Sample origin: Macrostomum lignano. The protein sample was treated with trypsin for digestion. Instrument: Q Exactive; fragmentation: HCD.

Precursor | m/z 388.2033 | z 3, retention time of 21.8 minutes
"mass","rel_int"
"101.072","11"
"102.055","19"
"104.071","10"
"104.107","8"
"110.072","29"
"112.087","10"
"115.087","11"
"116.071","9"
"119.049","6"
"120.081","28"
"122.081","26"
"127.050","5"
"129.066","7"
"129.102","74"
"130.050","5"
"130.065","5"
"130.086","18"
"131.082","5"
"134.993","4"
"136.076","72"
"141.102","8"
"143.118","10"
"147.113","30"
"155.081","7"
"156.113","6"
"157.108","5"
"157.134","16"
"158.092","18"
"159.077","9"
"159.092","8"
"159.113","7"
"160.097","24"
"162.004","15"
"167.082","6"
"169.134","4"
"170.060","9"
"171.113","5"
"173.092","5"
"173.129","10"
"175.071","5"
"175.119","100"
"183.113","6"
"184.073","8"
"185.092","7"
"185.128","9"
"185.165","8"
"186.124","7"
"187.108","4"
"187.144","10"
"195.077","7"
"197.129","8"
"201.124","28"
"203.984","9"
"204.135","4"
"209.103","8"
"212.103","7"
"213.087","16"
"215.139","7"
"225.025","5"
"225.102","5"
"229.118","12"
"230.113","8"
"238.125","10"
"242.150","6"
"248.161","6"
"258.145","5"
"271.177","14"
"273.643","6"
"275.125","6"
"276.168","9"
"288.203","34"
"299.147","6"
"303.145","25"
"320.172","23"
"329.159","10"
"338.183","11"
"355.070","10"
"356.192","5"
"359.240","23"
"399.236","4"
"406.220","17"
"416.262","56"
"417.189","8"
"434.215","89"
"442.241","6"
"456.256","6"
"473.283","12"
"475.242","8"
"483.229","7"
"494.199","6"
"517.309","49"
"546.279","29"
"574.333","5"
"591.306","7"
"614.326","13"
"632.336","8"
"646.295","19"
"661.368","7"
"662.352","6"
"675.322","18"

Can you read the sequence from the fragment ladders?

Precursor: m/z 388.2033; charge: 3+; neutral mass: 1161.588 Da.

The y ions, taken from the C-terminus, build up from water plus a proton (19.018):
y1 175.119: +156.101 = R
y2 288.203: +113.084 = L/I
y3 359.240: +71.037 = A
y4 416.262: +57.022 = G
y5 517.309: +101.047 = T
y6 632.336: +115.027 = D
Spacing between the final y ion and MH+: 530.26 = an open gap

b ions, from the N-terminus, starting at a proton (1.007):
b2 320.172: +319.165 = a gap that fits R + Y (order open)
b3 434.215: +114.043 = N
b5 646.295: +212.080 = a gap that fits D + P (order open)

The complement of y 632.336 lies 97.05 from b 434.215: P

Combined: <319.165>NPDTGALR. These steps give only the mass of each gap. Each L may be isoleucine.

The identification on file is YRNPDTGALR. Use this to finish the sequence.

Gap 319.165 -> YR (319.164)
Calculated mass 1161.589 Da; observed 1161.588 Da.

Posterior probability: 0.99
Fragment matches: y1 (175.119), y2 (288.203), y3 (359.240), y4 (416.262), y5 (517.309), y6 (632.336), b2 (320.172), b3 (434.215), b5 (646.295), y1-H2O (157.108), y1-NH3 (158.092), y2-NH3 (271.177), y4-NH3 (399.236), y6-H2O (614.326), y7-H2O^2 (356.192), b2-NH3 (303.145), b3-NH3 (417.189), a3 (406.220), int(GA-CO) (101.072), int(GA) (129.066), int(TG-CO) (131.082), int(AL-CO) (157.134), int(TG) (159.077), int(PD-CO) (185.092), int(AL) (185.128), int(NP) (212.103), int(PD) (213.087), int(TGA) (230.113), int(GAL) (242.150), int(RNPD) (483.229), immonium R-NH3 (112.087), immonium Y (136.076)